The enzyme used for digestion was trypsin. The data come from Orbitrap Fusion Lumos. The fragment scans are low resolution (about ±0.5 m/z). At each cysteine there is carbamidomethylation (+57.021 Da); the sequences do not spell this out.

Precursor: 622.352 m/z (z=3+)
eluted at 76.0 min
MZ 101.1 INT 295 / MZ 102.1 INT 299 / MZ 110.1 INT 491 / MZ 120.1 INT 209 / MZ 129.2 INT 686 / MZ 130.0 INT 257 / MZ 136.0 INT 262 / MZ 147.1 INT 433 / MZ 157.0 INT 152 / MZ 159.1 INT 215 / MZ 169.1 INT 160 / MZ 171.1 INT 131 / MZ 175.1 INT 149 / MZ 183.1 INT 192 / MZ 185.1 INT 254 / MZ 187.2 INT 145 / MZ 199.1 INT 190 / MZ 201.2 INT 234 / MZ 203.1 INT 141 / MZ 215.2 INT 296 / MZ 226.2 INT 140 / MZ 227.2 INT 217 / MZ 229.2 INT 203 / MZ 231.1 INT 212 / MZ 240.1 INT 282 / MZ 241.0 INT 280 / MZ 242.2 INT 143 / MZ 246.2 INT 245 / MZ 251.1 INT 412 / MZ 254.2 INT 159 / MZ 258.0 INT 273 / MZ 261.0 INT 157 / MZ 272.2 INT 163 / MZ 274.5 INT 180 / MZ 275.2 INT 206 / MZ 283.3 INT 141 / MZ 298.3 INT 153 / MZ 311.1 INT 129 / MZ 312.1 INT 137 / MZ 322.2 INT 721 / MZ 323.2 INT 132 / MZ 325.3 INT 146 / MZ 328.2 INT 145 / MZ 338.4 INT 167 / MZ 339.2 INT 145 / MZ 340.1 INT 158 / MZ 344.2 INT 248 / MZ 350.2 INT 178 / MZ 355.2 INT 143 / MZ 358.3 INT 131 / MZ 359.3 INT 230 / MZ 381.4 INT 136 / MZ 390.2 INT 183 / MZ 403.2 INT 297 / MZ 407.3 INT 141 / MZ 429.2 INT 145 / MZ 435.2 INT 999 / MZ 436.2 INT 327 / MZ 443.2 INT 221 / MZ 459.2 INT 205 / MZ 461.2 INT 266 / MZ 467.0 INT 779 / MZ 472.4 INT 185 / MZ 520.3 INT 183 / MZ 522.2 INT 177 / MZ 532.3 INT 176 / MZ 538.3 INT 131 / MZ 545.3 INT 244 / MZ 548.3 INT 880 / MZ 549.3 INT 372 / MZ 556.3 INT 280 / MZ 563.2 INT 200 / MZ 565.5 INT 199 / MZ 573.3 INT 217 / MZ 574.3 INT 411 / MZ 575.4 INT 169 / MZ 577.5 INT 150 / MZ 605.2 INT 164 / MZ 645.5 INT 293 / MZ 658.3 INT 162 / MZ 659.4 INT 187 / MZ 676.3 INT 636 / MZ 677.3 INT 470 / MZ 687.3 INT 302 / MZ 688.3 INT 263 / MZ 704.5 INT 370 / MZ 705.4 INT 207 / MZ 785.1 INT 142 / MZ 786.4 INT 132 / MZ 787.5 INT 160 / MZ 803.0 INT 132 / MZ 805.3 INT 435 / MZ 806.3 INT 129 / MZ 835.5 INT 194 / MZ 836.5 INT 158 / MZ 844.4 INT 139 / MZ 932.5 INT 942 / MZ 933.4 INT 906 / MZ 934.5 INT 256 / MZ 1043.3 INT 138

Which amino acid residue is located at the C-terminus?
Lysine, K.

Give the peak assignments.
[(147.1, "y1"), (246.2, "y2"), (359.3, "y3"), (472.4, "y4"), (573.3, "y5"), (704.5, "y6"), (835.5, "y7"), (932.5, "y8"), (251.1, "b2"), (322.2, "b3"), (435.2, "b4"), (548.3, "b5"), (676.3, "b6"), (805.3, "b7"), (403.2, "b7++"), (556.3, "y5-NH3"), (658.3, "b6-H2O"), (467.0, "y8++ or b8++"), (659.4, "y11++ or b6-NH3"), (110.1, "Imm-H"), (436.2, "b4 isotope"), (549.3, "b5 isotope"), (705.4, "y6 isotope"), (806.3, "b7 isotope")]

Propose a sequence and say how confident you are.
{"LHALLQEQPMMTILVK": "almost certain, 99%"}

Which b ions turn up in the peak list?
b2, b3, b4, b5, b6 and b7.

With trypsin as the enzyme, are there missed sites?
Zero missed sites.

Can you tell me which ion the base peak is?
The signal at m/z 435.2 corresponds to b4, namely the first 4 residues (LHAL), charge 1+.

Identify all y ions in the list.
y1, y2, y3, y4, y5, y6, y7 and y8.